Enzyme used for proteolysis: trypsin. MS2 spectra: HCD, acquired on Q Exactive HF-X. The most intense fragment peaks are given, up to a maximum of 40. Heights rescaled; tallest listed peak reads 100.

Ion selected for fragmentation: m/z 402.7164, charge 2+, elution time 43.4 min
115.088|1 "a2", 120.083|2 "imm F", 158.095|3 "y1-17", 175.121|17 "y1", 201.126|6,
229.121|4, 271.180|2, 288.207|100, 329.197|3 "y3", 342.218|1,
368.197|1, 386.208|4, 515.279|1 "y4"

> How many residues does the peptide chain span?
Peptide length = 7 residues.

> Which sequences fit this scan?
AAFWPGR
How sure: confident

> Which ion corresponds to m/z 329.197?
The identity of the m/z 329.197 peak is y3: the last 3 residues (PGR), charge 1+.

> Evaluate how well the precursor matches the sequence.
Error in ppm: +12.9 (calculated m/z 402.7112).

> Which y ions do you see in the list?
y1, y3 and y4.

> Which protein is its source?
Dihydrofolate synthase/folylpolyglutamate synthase (RAK27_16295, A0AAW9K7N2, Carnobacterium maltaromaticum), residues 296 to 302.